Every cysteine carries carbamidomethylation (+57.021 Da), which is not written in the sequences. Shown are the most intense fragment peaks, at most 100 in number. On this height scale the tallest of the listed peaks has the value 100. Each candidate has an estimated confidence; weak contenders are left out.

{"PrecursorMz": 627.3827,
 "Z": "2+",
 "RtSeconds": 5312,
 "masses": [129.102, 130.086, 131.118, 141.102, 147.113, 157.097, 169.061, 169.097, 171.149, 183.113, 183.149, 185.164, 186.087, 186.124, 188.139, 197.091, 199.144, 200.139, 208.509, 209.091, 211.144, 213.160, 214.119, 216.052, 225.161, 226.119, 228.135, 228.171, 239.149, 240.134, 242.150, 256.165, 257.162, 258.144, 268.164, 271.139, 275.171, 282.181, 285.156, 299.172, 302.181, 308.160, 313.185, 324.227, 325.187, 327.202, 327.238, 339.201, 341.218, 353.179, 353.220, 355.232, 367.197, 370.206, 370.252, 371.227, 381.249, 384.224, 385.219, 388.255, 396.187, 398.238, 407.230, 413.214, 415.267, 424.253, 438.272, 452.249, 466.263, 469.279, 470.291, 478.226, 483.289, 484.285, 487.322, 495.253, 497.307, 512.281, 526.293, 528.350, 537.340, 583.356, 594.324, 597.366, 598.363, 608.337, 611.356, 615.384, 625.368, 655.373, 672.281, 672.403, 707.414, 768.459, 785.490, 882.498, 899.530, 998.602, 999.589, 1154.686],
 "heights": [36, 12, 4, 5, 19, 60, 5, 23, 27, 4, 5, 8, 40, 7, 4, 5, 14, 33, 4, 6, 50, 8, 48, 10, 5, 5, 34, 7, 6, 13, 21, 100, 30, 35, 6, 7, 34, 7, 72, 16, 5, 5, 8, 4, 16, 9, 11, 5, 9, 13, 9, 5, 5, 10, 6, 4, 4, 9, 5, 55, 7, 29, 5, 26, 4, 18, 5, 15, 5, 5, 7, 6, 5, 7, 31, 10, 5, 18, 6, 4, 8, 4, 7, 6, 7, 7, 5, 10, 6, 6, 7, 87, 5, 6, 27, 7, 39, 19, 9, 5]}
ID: VGVVNIGQVLQK (99%)
Modifications: none
Chemical formula: C56H100N16O16
Precursor error: +0.4 ppm
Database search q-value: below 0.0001
Taxon: Proteus mirabilis
Neutral mass: 1252.751 Da
Peak labels: 147.113 [y1+]; 275.171 [y2+]; 388.255 [y3+]; 487.322 [y4+]; 615.384 [y5+]; 672.403 [y6+]; 785.490 [y7+]; 899.530 [y8+]; 998.602 [y9+]; 1154.686 [y11+]; 157.097 [b2+]; 256.165 [b3+]; 355.232 [b4+]; 469.279 [b5+]; 130.086 [y1-NH3+]; 257.162 [y2-H2O+]; 258.144 [y2-NH3+]; 371.227 [y3-NH3+]; 470.291 [y4-NH3+]; 598.363 [y5-NH3+]; 655.373 [y6-NH3+]; 768.459 [y7-NH3+]; 882.498 [y8-NH3+]; 452.249 [b5-NH3+]; 129.102 [a2+]; 228.171 [a3+]; 327.238 [a4+]; 171.149 [int VV-CO]; 185.164 [int VL-CO]; 186.087 [int GQ]; 186.124 [int VN-CO]; 199.144 [int VV]; 200.139 [int NI-CO]; 213.160 [int VL]; 214.119 [int VN]; 228.135 [int NI]; 242.150 [int LQ]; 285.156 [int NIG]; 299.172 [int IGQ]; 313.185 [int VVN]; 327.202 [int VNI]; 341.218 [int QVL]; 370.206 [int GVVN]; 384.224 [int VNIG]; 398.238 [int IGQV]; 413.214 [int NIGQ]

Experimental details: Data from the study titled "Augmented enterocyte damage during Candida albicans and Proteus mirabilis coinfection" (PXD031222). Organisms in this study: Candida albicans and Proteus mirabilis HI4320. Sample details: strain: HI4320; medium: KBM cell culture medium; treatment: none (unconditioned medium); time: 5 h. The peptides come from proteins digested with trypsin. Instrument for these spectra: Q Exactive HF.